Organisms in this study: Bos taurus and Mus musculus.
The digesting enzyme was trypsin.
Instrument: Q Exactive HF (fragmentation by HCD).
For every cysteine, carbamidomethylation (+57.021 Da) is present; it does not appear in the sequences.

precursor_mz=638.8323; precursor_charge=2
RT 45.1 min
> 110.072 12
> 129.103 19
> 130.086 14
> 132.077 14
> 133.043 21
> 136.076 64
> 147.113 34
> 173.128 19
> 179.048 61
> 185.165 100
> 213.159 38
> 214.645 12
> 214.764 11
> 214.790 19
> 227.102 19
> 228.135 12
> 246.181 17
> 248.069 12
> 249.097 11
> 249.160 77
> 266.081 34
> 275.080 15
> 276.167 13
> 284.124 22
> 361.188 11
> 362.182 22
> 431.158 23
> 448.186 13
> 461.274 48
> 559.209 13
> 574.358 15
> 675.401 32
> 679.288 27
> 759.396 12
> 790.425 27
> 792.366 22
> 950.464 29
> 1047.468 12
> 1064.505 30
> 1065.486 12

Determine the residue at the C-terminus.
Lysine, i.e. K.

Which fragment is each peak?
y1 +K = 147.113; y2 +V = 246.181; y4 +SQ = 461.274; y5 +I = 574.358; y6 +T = 675.401; y7 +D = 790.425; y8 +C = 950.464; y9 +N = 1064.505; b2 +VL = 213.159; y1-H2O = 129.103; y1-NH3 = 130.086; y9-NH3 = 1047.468; a2 = 185.165; immonium C(cam) = 133.043

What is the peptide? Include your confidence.
VLNCDTISQVK [very strong, 99%]

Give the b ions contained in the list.
b2.

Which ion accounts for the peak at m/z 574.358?
The peak at m/z 574.358 belongs to y5, i.e. the last 5 residues (ISQVK), charge 1+.

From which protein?
Plexin-B2 (Plxnb2, B2RXS4, Mus musculus), residues 1485 to 1495; number of other genes with the same peptide: 1.